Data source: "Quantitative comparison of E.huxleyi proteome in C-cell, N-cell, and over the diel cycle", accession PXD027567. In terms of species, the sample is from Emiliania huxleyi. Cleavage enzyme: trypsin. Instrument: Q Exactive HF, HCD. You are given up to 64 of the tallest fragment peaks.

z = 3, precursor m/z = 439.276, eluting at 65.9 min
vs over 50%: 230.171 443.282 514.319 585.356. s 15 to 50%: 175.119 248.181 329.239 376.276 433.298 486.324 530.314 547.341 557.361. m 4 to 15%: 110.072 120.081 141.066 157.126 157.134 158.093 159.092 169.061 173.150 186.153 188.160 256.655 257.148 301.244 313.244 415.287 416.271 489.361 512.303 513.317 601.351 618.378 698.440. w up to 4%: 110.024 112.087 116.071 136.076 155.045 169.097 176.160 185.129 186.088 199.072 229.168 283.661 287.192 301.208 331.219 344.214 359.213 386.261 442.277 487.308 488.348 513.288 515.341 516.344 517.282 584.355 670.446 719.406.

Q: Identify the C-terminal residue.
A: That is lysine (K).

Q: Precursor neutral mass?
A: 1314.806 Da, which is the difference m/z − 1.00728 multiplied by 3.

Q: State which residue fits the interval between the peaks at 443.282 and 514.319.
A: With a residue mass of 71.037, alanine (A) matches the gap of 71.037.

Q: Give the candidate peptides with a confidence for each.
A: (tmt)-VNAAIANGK(tmt)
Match confidence: 0.99

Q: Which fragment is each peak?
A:
- b3, 514.319
- b4, 585.356
- cleaved tag, 230.171
- b2, 443.282
- y2, 433.298
- a3, 486.324
- y1, 376.276
- y3, 547.341
- b1, 329.239
- y3-NH3, 530.314
- a4, 557.361
- y4-NH3, 601.351
- a1, 301.244
- y4, 618.378
- b5, 698.440
- y2-NH3, 416.271
- NA-CO internal, 158.093
- a2, 415.287
- AI-CO internal, 157.134
- a5, 670.446
- NA internal, 186.088
- AI internal, 185.129

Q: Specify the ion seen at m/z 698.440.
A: Peak at m/z 698.440, assigned b5: the first 5 residues (VNAAI), charge 1+.

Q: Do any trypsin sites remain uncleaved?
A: No site was missed.

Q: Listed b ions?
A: b1, b2, b3, b4 and b5.